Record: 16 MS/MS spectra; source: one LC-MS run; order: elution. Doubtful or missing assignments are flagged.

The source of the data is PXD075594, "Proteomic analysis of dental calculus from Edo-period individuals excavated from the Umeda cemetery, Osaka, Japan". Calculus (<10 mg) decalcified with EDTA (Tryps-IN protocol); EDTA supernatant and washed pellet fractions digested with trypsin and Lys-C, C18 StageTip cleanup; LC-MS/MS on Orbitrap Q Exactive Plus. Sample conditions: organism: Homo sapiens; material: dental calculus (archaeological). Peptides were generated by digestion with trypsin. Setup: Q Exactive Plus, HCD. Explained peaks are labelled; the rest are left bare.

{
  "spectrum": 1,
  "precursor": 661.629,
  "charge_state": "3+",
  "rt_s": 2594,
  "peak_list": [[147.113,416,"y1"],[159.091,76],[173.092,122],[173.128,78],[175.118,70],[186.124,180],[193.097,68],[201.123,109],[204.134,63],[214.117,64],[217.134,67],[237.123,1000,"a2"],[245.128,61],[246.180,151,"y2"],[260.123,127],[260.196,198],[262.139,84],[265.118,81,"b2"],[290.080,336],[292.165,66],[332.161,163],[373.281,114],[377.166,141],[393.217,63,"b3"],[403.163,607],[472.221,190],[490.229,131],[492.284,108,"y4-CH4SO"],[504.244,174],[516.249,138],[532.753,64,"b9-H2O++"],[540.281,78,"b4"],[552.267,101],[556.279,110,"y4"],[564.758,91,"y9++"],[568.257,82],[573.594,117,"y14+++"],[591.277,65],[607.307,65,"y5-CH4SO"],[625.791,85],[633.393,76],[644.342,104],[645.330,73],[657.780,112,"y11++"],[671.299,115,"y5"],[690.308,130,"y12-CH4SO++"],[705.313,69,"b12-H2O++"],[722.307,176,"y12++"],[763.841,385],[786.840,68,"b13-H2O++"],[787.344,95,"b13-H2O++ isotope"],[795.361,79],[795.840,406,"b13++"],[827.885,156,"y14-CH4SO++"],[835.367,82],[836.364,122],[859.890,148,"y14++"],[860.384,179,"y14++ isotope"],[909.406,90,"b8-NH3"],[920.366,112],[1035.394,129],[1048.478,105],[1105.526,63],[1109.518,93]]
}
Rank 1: TYKFEGEARDN(+0.98)DYM(+15.99)VK - good, 95%
Intensity explained: 44%

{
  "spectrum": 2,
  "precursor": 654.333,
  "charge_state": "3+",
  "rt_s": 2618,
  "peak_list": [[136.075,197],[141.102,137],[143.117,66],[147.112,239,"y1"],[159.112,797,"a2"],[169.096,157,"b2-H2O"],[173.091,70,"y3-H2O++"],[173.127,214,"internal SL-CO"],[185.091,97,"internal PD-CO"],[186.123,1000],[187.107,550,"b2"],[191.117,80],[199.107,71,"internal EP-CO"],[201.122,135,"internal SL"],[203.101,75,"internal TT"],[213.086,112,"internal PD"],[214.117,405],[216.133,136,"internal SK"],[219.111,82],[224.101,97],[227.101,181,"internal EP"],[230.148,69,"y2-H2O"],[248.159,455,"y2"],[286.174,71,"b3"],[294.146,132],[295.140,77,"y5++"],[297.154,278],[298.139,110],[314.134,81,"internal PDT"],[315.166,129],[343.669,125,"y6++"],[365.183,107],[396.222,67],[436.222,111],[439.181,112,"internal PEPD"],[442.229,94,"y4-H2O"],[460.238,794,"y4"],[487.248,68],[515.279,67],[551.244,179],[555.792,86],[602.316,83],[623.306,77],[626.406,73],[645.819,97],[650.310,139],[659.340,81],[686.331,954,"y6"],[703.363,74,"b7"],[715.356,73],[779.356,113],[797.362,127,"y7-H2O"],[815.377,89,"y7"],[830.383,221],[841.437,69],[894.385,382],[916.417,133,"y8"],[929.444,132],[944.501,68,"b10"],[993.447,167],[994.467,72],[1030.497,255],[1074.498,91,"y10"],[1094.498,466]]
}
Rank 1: SVVSKN(+0.98)SLAGTTEPEPDTK - fair, 65% or SVVSKNSLAGTTEPEPDTK isolated at M+1 - speculative, 25%
Deamidation and a 13C precursor both add about 1 Da.

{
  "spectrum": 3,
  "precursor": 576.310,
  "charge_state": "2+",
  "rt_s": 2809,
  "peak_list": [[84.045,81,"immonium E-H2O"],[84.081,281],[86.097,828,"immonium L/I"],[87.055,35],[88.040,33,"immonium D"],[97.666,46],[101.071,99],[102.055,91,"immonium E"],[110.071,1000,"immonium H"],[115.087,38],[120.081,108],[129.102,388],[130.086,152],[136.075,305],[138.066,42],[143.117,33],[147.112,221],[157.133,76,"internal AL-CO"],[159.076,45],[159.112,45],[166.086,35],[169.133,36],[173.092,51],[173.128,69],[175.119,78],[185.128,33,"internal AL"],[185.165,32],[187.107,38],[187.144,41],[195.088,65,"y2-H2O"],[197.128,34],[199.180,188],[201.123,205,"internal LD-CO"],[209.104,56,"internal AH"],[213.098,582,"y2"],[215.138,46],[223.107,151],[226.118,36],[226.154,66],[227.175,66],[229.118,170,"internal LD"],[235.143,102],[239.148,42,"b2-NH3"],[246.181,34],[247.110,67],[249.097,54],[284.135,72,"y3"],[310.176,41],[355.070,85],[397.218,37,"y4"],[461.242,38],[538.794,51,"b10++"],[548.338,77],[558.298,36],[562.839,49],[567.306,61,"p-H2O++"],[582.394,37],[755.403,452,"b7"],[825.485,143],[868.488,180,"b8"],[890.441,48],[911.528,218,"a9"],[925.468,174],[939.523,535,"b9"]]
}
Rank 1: VRAEALDLAHG - tentative, 55%

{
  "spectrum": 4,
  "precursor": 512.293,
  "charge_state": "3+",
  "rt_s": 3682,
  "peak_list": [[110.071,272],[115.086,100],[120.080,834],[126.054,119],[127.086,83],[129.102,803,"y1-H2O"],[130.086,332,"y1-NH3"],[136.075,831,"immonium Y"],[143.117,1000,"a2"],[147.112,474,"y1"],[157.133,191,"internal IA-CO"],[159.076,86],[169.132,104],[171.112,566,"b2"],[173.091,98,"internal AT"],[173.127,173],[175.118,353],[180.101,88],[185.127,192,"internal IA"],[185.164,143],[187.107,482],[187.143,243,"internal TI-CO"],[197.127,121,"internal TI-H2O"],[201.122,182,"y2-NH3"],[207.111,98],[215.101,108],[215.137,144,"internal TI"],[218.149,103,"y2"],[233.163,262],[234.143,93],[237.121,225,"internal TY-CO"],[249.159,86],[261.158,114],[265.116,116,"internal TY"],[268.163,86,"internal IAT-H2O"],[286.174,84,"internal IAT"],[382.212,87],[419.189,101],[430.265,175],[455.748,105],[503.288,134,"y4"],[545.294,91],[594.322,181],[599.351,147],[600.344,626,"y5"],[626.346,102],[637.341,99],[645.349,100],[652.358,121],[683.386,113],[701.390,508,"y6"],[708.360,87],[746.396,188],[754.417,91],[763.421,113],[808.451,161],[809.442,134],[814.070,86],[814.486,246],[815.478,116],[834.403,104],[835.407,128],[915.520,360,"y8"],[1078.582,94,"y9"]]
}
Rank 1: AVIATYTITPERAK isolated at M+1 - firm, 99%
Intensity explained: 54%

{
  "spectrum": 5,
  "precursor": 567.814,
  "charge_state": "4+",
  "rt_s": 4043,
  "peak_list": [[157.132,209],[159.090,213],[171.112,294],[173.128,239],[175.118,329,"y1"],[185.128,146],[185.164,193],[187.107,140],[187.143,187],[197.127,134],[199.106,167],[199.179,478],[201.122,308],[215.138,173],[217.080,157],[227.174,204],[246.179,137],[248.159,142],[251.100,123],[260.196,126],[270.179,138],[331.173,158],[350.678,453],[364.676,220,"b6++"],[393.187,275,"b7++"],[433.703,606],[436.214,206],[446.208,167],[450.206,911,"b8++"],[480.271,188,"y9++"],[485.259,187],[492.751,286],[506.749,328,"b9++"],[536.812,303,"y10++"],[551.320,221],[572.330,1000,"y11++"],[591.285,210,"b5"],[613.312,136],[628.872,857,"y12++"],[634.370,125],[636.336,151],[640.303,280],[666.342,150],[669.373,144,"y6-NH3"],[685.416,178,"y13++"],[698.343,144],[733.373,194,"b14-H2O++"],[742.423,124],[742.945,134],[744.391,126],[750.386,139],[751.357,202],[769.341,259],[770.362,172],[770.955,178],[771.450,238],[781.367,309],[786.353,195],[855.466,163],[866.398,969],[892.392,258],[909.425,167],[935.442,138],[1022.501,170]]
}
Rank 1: FRTQ(+0.98)GHGNIIALSSVAGQRVR - good, 85%
Intensity explained: 32%

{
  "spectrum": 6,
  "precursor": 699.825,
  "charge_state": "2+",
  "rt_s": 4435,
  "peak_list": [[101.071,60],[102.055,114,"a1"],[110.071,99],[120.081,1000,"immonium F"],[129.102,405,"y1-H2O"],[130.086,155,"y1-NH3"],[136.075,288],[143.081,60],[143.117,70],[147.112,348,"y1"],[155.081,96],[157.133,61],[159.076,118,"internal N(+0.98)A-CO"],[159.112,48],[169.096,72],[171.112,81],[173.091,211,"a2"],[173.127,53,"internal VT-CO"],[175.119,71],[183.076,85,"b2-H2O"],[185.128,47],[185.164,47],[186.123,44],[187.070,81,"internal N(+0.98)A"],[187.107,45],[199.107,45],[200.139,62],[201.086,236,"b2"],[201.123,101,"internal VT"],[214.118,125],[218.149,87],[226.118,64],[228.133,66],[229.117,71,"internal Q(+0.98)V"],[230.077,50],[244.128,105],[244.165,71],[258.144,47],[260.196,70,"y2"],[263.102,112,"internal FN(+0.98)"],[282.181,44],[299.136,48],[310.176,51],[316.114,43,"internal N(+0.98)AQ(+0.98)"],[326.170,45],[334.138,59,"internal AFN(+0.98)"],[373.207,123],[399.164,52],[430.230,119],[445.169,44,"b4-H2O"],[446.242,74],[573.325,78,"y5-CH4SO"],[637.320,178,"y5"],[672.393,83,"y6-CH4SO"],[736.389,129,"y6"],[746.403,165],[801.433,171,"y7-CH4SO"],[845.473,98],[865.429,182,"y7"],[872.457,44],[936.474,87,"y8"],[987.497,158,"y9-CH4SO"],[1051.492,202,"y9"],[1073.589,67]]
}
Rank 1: EAFN(+0.98)AQ(+0.98)VTM(+15.99)ELK - firm, 99%
Intensity explained: 62%

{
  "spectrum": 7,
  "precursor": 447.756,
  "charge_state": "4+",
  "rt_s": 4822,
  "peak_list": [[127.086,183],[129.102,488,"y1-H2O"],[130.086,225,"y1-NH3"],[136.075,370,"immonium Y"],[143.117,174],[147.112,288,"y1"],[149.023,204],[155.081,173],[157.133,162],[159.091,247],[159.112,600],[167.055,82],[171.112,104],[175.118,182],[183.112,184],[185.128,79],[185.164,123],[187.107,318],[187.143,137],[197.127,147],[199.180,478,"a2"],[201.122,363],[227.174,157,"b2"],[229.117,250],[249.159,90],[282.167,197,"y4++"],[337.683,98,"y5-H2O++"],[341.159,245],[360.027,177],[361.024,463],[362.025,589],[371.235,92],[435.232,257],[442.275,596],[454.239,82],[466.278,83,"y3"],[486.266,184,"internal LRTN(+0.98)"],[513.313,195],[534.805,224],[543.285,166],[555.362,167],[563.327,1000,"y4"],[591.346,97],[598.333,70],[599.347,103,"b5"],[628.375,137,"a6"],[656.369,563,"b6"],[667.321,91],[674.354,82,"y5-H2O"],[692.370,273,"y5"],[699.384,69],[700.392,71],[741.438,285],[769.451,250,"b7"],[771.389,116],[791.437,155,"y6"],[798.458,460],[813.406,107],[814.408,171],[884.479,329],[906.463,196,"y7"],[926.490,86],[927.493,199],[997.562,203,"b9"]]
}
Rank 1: ILRTN(+0.98)GILDVEPYRK - good, 95%
Intensity explained: 38%

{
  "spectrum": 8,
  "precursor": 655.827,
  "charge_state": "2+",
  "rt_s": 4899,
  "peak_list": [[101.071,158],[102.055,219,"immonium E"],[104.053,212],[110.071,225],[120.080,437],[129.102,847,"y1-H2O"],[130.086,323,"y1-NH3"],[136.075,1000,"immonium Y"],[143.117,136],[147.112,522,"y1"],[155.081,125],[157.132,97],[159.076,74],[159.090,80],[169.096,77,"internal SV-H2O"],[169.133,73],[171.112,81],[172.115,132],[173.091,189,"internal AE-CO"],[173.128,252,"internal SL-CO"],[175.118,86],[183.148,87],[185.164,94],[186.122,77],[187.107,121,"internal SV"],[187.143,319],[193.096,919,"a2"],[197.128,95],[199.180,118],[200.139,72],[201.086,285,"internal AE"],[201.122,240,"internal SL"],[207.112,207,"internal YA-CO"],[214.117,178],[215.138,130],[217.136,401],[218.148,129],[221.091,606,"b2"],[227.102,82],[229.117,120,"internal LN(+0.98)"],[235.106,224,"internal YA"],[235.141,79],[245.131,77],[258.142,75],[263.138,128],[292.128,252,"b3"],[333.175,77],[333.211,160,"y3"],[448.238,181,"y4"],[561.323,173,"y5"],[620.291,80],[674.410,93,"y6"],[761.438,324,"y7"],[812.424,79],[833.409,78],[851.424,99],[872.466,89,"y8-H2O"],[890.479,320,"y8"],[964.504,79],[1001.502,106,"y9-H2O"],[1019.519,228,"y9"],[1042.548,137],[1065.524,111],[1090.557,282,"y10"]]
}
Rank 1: GYAEESLLN(+0.98)SVK - firm, 99%
Intensity explained: 64%

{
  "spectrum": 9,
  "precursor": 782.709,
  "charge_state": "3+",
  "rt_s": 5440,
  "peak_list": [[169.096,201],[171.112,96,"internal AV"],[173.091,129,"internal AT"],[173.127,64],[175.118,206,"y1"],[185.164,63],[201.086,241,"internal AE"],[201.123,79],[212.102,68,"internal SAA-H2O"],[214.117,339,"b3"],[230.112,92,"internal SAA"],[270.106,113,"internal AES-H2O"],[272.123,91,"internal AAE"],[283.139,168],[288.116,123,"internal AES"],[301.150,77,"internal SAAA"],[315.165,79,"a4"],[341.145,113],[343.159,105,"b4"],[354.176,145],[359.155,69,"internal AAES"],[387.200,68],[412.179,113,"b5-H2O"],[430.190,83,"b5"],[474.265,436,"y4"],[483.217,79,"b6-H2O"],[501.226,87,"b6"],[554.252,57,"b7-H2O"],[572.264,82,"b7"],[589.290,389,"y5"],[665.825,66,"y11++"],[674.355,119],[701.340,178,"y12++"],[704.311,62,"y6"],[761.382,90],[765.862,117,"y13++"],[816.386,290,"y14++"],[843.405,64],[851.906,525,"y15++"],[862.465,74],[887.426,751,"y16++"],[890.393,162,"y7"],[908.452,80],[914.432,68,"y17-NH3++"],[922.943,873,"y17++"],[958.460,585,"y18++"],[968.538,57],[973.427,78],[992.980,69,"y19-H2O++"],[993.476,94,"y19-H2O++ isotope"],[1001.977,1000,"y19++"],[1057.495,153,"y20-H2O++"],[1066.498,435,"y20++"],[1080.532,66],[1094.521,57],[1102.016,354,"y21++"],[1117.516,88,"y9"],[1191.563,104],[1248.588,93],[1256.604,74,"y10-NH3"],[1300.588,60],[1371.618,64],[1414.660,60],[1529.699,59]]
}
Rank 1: AAAESAAAATEAGRNIWDDAVER isolated at M+1 - firm, 99%
Intensity explained: 82%

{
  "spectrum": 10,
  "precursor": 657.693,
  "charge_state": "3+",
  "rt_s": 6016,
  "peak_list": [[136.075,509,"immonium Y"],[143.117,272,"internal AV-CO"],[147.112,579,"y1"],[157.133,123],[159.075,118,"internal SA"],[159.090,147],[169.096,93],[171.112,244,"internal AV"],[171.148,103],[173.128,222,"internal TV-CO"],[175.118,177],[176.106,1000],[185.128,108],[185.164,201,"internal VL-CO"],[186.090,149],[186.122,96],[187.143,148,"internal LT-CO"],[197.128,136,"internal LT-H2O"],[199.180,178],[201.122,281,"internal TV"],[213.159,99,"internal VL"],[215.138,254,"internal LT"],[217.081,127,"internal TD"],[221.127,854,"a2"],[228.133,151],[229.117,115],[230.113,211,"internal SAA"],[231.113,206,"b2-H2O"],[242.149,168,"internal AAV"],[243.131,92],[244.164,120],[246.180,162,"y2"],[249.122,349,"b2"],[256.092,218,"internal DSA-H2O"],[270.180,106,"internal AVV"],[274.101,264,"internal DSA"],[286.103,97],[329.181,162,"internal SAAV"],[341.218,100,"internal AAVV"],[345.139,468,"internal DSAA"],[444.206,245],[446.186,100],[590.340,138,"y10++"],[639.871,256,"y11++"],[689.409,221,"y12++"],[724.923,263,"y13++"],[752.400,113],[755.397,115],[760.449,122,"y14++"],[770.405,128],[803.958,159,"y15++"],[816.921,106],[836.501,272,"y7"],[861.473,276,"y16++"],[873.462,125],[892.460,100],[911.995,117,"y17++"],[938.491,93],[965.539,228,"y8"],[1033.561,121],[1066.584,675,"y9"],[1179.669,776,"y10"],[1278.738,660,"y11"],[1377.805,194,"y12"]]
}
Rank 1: FTDSAAVVLTEYRGLTVK isolated at M+1 - firm, 99%
Intensity explained: 73%

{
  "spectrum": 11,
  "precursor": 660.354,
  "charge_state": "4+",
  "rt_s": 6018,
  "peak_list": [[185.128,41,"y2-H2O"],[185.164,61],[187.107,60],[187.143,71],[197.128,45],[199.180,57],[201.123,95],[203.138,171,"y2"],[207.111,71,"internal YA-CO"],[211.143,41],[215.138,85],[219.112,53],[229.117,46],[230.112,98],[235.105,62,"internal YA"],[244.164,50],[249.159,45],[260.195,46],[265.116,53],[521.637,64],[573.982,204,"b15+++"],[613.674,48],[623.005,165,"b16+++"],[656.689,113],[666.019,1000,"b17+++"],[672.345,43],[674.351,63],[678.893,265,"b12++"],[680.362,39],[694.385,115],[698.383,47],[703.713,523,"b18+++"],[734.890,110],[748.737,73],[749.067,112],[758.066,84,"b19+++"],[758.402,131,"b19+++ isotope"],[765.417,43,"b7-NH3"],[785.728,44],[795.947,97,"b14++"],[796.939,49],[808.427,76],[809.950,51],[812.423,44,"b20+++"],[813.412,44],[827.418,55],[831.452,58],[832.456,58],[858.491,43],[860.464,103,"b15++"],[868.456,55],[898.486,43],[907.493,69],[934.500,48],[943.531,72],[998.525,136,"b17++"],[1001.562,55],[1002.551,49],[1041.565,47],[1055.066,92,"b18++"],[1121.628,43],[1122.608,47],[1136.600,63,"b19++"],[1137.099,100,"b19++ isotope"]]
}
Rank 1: RAEIQAIAIRPHPHEFELYYAL isolated at M+1 - good, 85%
Intensity explained: 55%

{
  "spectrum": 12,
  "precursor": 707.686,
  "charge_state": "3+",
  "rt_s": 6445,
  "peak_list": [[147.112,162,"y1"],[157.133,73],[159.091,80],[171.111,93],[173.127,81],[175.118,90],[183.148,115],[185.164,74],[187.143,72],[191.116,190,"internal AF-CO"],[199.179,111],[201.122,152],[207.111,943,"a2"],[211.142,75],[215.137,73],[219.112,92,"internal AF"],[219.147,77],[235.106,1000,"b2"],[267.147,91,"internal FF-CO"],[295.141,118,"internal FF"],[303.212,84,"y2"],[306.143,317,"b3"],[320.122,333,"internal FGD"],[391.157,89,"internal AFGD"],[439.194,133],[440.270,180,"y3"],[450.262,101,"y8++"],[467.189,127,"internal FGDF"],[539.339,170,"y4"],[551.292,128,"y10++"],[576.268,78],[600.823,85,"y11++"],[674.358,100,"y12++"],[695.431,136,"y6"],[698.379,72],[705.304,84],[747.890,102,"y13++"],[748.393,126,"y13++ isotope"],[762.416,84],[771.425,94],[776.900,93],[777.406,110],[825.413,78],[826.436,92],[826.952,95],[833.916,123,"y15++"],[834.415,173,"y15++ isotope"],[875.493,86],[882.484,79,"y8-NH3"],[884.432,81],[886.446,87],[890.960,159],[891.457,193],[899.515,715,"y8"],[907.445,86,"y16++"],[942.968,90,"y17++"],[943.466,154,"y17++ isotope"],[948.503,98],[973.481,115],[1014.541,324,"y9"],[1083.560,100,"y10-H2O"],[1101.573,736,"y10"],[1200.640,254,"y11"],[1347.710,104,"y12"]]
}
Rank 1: YAAFGDFFVSN(+0.98)GFGVVHRK isolated at M+2 - good, 90%
Intensity explained: 72%

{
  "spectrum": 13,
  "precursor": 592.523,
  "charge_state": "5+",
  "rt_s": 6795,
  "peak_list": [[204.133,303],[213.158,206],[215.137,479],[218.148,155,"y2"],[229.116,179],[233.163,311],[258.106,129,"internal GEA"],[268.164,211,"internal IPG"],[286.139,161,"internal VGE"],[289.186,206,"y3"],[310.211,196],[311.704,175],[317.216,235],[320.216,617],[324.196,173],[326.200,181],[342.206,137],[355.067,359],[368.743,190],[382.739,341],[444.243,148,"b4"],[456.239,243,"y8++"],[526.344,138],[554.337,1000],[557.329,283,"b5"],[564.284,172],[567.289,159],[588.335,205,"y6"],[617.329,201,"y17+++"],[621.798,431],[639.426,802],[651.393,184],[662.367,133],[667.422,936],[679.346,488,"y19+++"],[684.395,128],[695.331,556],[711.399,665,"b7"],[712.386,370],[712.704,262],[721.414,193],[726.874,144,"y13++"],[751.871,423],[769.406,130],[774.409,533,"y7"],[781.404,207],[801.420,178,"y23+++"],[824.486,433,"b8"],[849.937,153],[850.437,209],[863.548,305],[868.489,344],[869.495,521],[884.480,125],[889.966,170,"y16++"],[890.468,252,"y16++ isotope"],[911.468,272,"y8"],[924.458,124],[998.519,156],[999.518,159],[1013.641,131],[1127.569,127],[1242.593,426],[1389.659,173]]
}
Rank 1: SKVEIPGLVGEAPTKN(+0.98)EALLHWIADAAK - good, 85%
Intensity explained: 28%

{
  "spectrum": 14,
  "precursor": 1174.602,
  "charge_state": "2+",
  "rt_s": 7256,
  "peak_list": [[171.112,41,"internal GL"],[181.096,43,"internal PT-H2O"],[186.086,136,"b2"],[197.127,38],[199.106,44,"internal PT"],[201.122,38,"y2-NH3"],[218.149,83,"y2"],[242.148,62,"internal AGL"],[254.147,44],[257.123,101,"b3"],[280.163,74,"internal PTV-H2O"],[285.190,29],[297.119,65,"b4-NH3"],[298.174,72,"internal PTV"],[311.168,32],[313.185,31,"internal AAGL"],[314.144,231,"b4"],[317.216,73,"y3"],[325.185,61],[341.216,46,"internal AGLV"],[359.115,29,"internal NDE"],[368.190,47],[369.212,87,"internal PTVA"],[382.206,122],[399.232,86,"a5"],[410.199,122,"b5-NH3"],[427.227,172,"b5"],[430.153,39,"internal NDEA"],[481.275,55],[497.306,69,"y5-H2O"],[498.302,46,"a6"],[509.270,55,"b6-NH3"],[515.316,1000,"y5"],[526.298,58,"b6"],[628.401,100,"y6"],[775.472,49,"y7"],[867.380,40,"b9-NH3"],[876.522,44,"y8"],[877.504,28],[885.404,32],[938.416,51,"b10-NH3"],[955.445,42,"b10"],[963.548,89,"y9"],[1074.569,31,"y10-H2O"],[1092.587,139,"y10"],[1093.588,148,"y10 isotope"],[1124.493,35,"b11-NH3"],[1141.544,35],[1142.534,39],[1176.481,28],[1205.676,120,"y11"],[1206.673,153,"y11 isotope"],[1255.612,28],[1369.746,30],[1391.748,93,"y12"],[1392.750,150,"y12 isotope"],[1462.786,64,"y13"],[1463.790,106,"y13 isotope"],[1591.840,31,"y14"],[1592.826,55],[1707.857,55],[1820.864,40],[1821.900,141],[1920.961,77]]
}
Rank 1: NAAGLVNDEAWIESTFIPTVAK isolated at M+2 - tentative, 60% or NAAGLVN(+0.98)DEAWIESTFIPTVAK isolated at M+1 - tentative, 40%
Deamidation and a 13C precursor both add about 1 Da.

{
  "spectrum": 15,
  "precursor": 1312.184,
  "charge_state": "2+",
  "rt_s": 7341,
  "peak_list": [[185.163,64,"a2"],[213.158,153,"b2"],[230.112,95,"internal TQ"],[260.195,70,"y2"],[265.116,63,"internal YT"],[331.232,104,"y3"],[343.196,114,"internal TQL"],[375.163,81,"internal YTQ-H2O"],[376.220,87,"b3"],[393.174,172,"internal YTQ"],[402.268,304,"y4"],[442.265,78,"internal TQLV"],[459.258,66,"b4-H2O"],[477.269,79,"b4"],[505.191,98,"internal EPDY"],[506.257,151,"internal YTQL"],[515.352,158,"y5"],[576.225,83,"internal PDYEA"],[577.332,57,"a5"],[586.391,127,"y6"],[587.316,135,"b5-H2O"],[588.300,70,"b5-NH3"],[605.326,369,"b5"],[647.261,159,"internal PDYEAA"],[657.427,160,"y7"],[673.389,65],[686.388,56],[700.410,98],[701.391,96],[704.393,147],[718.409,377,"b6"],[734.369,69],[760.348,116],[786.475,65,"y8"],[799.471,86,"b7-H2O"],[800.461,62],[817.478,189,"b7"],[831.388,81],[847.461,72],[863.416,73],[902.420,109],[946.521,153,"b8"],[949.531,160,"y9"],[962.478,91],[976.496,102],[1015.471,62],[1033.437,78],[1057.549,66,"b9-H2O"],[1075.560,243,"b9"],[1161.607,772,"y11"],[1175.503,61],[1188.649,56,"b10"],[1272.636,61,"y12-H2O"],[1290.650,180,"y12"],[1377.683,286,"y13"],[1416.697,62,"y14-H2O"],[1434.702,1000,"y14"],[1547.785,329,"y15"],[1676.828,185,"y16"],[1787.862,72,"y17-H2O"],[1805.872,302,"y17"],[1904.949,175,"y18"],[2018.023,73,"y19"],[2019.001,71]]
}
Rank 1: IVYTQLVEEIGSEPDYEAAIAALK isolated at M+1 - firm, 99%
Intensity explained: 84%

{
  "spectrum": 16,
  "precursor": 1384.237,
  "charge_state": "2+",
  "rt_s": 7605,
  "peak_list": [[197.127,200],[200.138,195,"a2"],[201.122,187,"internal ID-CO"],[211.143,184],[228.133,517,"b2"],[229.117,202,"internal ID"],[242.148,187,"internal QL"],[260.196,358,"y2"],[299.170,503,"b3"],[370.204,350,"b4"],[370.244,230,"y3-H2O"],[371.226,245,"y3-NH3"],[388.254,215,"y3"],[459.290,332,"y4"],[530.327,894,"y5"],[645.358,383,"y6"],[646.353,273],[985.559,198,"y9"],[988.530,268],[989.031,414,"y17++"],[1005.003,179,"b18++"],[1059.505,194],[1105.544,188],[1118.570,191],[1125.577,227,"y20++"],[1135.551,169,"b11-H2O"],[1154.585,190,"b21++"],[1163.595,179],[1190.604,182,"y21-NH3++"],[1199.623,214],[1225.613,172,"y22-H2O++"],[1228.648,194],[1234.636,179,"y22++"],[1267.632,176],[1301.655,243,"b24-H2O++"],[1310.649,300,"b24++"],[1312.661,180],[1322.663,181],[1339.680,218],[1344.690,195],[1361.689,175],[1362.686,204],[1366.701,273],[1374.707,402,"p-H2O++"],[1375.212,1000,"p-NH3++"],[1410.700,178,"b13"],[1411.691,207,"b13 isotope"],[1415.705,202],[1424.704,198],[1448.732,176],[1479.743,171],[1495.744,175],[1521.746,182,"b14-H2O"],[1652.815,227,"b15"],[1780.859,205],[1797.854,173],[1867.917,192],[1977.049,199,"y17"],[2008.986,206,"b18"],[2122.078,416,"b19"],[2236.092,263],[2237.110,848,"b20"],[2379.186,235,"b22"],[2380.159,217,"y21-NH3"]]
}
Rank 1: NLAAFGTDSYIRTQ(+0.98)LENLIDAAQLK isolated at M+1 - good, 90%
Intensity explained: 68%